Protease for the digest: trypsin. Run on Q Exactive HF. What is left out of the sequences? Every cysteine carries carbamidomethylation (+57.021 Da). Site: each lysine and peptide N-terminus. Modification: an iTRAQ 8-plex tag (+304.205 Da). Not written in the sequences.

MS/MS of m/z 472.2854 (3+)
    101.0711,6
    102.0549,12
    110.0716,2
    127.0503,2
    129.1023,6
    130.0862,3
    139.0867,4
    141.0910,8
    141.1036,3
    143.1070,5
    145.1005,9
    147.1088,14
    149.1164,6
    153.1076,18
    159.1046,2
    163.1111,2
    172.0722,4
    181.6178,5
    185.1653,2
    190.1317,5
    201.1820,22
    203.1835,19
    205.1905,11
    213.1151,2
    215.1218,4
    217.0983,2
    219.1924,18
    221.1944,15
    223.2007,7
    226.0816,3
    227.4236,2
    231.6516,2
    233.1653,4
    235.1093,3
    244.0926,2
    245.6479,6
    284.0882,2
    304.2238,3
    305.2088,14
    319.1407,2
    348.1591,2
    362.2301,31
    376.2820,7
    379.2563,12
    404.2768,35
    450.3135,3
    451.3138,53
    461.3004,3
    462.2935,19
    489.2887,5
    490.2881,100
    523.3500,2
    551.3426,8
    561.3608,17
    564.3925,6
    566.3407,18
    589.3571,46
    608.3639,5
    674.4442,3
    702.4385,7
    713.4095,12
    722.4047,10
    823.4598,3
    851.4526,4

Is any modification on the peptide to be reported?
None to report.

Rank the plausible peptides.
* GQVLFDK (confidence 0.99)

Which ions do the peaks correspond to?
| m/z | ion |
|---|---|
| 490.2881 | b2+ |
| 451.3138 | y1+ |
| 589.3571 | b3+ |
| 362.2301 | b1+ |
| 462.2935 | a2+ |
| 566.3407 | y2+ |
| 561.3608 | a3+ |
| 305.2088 | whole tag |
| 713.4095 | y3+ |
| 702.4385 | b4+ |
| 101.0711 | imm. Q |
| 674.4442 | a4+ |

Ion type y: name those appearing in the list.
y1, y2 and y3.

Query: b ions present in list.
b1, b2, b3 and b4.